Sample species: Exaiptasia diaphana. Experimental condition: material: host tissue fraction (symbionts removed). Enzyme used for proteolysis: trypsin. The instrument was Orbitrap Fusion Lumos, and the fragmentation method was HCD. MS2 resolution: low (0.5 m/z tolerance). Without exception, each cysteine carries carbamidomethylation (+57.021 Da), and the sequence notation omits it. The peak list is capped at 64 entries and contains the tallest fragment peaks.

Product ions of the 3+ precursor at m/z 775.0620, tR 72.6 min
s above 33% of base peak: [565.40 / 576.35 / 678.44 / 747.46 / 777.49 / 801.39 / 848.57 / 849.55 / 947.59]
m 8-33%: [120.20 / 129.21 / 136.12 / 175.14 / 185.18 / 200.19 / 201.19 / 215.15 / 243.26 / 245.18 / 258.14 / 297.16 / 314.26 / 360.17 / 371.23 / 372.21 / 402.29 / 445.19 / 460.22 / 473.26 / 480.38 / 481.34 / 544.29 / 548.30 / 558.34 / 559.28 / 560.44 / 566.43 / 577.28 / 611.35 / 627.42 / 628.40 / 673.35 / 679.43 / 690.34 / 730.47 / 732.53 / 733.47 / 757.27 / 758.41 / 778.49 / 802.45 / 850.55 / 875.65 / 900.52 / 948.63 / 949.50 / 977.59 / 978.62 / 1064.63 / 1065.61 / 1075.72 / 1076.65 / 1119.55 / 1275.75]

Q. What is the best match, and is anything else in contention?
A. QGQYVPM(ox)DIAEQVAVIYAGVR
ID confidence: confident, 99%

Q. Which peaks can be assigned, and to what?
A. y1 +R 175.14 | y4 +AGV 402.29 | y5 +Y 565.40 | y6 +I 678.44 | y7 +V 777.49 | y8 +A 848.57 | y9 +V 947.59 | y10 +Q 1075.72 | y12 +AE 1275.75 | b5 576.35 | b6 +P 673.35 | b10 1119.55 | b3-NH3 297.16 | b4-NH3 460.22 | b5-H2O 558.34 | b5-NH3 559.28 | b3 or y3-NH3 314.26 | y5-NH3 or a5 548.30 | immonium Y 136.12 | y5 13C 566.43 | b5 13C 577.28 | y6 13C 679.43 | y7 13C 778.49 | y8 13C 849.55 | y9 13C 948.63 | y10 13C 1076.65

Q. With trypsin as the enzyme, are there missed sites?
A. No site was missed.